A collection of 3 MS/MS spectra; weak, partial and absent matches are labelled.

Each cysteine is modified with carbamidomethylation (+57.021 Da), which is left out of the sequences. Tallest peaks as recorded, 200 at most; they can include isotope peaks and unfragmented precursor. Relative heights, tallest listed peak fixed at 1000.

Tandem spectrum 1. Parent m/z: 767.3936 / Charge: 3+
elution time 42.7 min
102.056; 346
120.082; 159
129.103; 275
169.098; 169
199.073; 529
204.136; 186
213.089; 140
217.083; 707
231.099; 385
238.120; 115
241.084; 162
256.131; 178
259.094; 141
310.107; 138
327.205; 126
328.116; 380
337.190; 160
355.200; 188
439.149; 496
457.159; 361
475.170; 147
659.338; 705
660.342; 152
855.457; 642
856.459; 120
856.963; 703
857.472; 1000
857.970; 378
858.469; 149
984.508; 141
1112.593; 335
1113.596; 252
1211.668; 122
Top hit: EESEIPASVFVKEPVPSAAEGK
Confidence: strong, 90%
Fragment matches: 204.136 -> y2 +GK, 659.338 -> y7, 855.457 -> y9 +PV, 984.508 -> y10 +E, 1112.593 -> y11 +K, 1211.668 -> y12 +V, 856.963 -> y17^2, 259.094 -> b2 +EE, 475.170 -> b4 +SE, 129.103 -> y1-H2O, 241.084 -> b2-H2O, 328.116 -> b3-H2O, 457.159 -> b4-H2O, 102.056 -> a1, 231.099 -> a2, 169.098 -> int. PA, 199.073 -> int. ES-H2O, 217.083 -> int. ES, 238.120 -> int. PAS-H2O, 256.131 -> int. PAS, 337.190 -> int. KEP-H2O, 355.200 -> int. KEP, 120.082 -> immonium F, 660.342 -> y7+i, 856.459 -> y9+i, 857.472 -> y17^2+i, 857.970 -> y17^2+2i, 858.469 -> y17^2+3i, 1113.596 -> y11+i

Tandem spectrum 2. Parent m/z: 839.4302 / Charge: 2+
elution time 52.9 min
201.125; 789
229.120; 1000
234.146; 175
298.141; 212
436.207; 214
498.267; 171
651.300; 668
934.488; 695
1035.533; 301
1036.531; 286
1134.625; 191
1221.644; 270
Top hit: VELDSVTGLLSQSDSK
Confidence: strong, 90%
Fragment matches: 234.146 -> y2 +SK, 436.207 -> y4 +SD, 651.300 -> y6 +SQ, 934.488 -> y9 +GLL, 1035.533 -> y10 +T, 1221.644 -> y12 +SV, 229.120 -> b2 +VE, 201.125 -> a2, 1036.531 -> y10+i

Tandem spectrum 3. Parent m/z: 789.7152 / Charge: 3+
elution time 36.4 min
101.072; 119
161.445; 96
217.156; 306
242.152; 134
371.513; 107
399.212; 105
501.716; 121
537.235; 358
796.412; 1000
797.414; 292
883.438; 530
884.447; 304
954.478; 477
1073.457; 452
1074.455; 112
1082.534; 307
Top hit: none found

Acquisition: Sample: Mus musculus. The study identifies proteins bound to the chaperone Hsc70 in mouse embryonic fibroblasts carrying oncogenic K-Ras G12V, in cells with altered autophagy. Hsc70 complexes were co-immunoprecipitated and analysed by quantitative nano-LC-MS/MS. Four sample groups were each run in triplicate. Protease for the digest: trypsin. Spectrometer: Q Exactive.